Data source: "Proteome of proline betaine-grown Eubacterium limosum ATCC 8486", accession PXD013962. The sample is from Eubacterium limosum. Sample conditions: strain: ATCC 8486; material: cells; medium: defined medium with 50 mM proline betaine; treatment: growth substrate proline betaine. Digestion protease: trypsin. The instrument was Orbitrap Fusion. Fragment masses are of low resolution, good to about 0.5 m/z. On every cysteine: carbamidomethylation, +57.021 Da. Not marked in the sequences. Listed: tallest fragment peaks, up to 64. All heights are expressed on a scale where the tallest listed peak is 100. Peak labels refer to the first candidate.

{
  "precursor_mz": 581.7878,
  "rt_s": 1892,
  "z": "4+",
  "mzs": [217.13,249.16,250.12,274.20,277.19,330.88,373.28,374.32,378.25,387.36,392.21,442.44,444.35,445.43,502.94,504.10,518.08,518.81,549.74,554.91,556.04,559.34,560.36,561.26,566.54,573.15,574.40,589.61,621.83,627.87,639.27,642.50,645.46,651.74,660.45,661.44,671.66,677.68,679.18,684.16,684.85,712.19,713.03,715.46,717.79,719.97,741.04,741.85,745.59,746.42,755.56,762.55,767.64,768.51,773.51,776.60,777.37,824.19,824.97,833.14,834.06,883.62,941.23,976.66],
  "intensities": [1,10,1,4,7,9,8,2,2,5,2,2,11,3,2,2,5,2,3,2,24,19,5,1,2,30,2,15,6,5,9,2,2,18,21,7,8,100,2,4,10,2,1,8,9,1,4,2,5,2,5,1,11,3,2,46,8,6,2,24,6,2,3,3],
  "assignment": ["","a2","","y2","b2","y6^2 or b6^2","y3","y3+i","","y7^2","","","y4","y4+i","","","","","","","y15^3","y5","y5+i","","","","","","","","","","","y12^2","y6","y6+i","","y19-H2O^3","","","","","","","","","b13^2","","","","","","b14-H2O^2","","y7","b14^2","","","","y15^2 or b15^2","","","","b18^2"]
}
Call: YLDGNPHPEWVDGALTDAVVR - 99%
Elemental formula: C104H154N28O33 | Calculated monoisotopic mass: 2323.1233 Da | Precursor error: -0.5 ppm | Intensity explained: 65% | Taxon: Eubacterium limosum